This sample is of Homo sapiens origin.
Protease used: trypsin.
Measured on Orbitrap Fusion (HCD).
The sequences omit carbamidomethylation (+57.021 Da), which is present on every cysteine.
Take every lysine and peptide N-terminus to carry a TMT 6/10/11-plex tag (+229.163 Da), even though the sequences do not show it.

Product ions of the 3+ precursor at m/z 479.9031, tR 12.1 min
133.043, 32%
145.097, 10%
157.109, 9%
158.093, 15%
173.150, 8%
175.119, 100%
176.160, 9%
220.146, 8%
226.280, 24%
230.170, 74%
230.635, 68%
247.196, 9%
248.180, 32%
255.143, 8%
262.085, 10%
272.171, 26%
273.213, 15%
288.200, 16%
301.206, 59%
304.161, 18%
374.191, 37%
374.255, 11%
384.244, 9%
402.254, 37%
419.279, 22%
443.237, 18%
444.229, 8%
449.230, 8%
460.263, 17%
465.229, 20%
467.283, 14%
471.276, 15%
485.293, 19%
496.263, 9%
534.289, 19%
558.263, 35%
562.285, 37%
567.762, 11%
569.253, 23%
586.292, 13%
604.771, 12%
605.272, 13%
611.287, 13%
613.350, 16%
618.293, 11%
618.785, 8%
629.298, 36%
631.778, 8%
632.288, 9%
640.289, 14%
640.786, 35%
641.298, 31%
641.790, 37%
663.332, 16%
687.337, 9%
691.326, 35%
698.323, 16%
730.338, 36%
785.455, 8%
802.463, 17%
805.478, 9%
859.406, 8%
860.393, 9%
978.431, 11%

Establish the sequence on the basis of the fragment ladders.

Converting the precursor at m/z 479.9031 (3+) to neutral mass gives 1436.687 Da.

In the y series, reading runs from the C-terminus and begins at water plus a proton (19.018):
y1 175.119: +156.101 = R
y2 304.161: +129.042 = E
y3 460.263: +156.102 = R
Intact peptide (MH+) less the final y ion: 977.43 = unidentified residues

For the b series, read from the N-terminus and start from a proton (1.007):
b1 301.206: +300.199 = A with the terminal +229.16
b2 402.254: +101.048 = T
b3 562.285: +160.031 = C(+57.02)
b4 691.326: +129.041 = E
b ion 978.431: +287.105 = unidentified residues
Beyond the last b ion, up to the whole peptide (MH+, less water): 441.25 = unidentified residues

Putting the steps together: ATCE[gap 287.105]RER. This is not a full sequence.

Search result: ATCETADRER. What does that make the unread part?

287.105: TAD, 287.112 by calculation
Calculated mass 1436.688 Da; observed 1436.687 Da.

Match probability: 0.99
Ions assigned:
- 175.119: y1
- 230.170: cleaved tag
- 230.635: y3^2
- 301.206: b1
- 562.285: b3
- 402.254: b2
- 374.191: y6^2
- 629.298: y5-NH3
- 730.338: y6-NH3
- 558.263: y4-NH3
- 691.326: b4
- 133.043: C(cam) immonium
- 569.253: y9^2
- 534.289: a3
- 304.161: y2
- 443.237: y3-NH3
- 460.263: y3
- 663.332: a4
- 158.093: y1-NH3
- 273.213: a1
- 978.431: b7
- 374.255: a2
- 262.085: int. TC
- 632.288: b9^2
- 384.244: b2-H2O
- 157.109: y1-H2O